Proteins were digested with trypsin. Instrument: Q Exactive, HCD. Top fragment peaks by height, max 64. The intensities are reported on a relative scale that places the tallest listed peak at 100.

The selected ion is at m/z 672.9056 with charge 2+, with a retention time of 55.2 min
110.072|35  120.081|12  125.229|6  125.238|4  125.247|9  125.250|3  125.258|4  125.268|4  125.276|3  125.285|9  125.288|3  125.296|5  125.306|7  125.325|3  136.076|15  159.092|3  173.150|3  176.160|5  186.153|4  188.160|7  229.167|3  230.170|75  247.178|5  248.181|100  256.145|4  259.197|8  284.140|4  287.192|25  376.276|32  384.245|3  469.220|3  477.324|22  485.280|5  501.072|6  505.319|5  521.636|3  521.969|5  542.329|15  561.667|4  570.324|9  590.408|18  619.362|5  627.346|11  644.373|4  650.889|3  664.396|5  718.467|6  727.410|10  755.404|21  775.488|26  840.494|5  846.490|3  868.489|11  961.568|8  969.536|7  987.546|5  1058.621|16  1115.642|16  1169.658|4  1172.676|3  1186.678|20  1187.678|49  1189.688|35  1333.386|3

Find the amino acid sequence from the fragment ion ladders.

Precursor m/z 672.9056, charge 2+, neutral mass 1343.797 Da.

y fragments, read from the C-terminus, starting with one water and one proton (19.018):
y1 376.276: +357.258 = K(+229.16)
y2 477.324: +101.048 = T
y3 590.408: +113.084 = L/I
y4 718.467: +128.059 = Q
y5 775.488: +57.021 = G
y6 961.568: +186.080 = W
y7 1058.621: +97.053 = P
Step from the final y ion to the whole peptide (MH+): 286.18 = G with the terminal +229.16

With a proton (1.007) as the starting point, the b ladder from the N-terminus reads:
b1 287.192: +286.185 = G with the terminal +229.16
b2 384.245: +97.053 = P
b3 570.324: +186.079 = W
b4 627.346: +57.022 = G
b5 755.404: +128.058 = Q
b6 868.489: +113.085 = L/I
b7 969.536: +101.047 = T
Step from the last b ion to MH+ less water: 357.26 = K(+229.16)

Answer: the peptide is [TMT6plex]-GPWGQLTK[TMT6plex], with calculated mass 1343.797 Da. The masses do not tell L from I, so that choice is not read from the ladders.

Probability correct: 0.99
Peak labels:
159.092: immonium W
230.170: tag ion
259.197: a1
287.192: b1
376.276: y1
384.245: b2
469.220: internal PWGQ
477.324: y2
542.329: a3
570.324: b3
590.408: y3
627.346: b4
664.396: prec-NH3(2+)
718.467: y4
727.410: a5
755.404: b5
775.488: y5
840.494: a6
868.489: b6
961.568: y6
969.536: b7
1058.621: y7